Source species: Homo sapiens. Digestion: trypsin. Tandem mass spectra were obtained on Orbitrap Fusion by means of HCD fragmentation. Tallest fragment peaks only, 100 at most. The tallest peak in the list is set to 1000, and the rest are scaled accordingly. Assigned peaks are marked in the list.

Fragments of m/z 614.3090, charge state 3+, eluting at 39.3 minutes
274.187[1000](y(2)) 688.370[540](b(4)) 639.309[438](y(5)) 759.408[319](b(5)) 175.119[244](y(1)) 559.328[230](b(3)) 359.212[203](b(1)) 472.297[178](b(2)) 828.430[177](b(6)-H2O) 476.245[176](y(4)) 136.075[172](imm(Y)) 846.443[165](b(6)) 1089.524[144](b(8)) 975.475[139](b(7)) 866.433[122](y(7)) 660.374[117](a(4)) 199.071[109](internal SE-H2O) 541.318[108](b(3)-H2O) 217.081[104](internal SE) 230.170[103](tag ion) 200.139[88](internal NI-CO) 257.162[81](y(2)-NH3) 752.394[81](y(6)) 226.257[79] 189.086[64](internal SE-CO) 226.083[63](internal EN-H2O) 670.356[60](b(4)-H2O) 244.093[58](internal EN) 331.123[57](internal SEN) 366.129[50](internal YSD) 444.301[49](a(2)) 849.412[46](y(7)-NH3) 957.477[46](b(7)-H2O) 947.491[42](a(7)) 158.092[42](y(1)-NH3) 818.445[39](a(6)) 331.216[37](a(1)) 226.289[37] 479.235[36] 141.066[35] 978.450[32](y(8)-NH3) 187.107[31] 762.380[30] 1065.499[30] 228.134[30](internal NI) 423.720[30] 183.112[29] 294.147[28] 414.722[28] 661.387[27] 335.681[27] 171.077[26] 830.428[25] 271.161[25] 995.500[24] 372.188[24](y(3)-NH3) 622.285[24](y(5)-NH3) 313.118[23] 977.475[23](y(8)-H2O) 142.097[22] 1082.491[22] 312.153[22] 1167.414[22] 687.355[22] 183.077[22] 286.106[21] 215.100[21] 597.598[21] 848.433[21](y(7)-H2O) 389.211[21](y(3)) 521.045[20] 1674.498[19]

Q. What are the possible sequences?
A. (tmt)-EISEASENIYSDVR 99%

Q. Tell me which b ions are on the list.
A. b1, b2, b3, b4, b5, b6, b7 and b8.

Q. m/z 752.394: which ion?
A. At m/z 752.394: y(6), corresponding to the last 6 residues (IYSDVR), charge 1+.

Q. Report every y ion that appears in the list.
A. y1, y2, y3, y4, y5, y6 and y7.

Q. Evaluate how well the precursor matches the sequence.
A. The computed m/z is 614.3091; the error is therefore -0.1 ppm.